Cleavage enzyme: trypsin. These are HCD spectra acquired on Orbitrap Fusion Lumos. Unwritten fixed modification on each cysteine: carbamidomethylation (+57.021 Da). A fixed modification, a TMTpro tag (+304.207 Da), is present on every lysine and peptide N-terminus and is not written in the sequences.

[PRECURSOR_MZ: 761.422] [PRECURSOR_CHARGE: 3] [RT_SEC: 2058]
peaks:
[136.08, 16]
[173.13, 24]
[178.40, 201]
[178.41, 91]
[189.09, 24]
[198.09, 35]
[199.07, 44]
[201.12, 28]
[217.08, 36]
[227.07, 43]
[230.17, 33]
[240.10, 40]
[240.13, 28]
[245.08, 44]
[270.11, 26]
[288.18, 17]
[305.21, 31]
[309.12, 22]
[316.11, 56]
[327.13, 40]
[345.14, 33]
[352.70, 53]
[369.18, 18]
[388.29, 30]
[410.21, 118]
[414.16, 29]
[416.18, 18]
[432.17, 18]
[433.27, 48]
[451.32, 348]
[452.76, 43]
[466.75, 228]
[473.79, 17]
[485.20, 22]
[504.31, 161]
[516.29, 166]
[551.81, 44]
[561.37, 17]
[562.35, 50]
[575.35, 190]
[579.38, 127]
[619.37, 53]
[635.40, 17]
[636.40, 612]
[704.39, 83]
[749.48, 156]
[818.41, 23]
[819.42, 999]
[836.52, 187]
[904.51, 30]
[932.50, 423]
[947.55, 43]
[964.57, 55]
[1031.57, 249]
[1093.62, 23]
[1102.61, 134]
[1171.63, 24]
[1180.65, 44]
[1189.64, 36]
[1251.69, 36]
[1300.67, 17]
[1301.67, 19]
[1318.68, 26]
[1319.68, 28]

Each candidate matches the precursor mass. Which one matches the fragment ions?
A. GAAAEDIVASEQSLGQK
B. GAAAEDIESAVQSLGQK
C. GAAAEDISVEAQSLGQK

Answer A: GAAAEDIVASEQSLGQK.

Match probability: 99%
Peaks accounted for: 451.32 is y1, 579.38 is y2, 636.40 is y3, 749.48 is y4, 836.52 is y5, 964.57 is y6, 1093.62 is y7, 1180.65 is y8, 1251.69 is y9, 433.27 is b2, 504.31 is b3, 575.35 is b4, 704.39 is b5, 819.42 is b6, 932.50 is b7, 1031.57 is b8, 1102.61 is b9, 1189.64 is b10, 1318.68 is b11, 561.37 is y2-H2O, 562.35 is y2-NH3, 619.37 is y3-NH3, 947.55 is y6-NH3, 473.79 is y6-H2O^2, 1171.63 is b10-H2O, 1300.67 is b11-H2O, 904.51 is a7, 173.13 is int SL-CO, 189.09 is int SE-CO, 199.07 is int SE-H2O, 201.12 is int SL, 217.08 is int SE, 227.07 is int ED-H2O, 245.08 is int ED, 316.11 is int AED, 327.13 is int SEQ-H2O, 345.14 is int SEQ, 416.18 is int ASEQ, 432.17 is int SEQS, 305.21 is cleaved tag, 1301.67 is b11-H2O iso1, 1319.68 is b11 iso1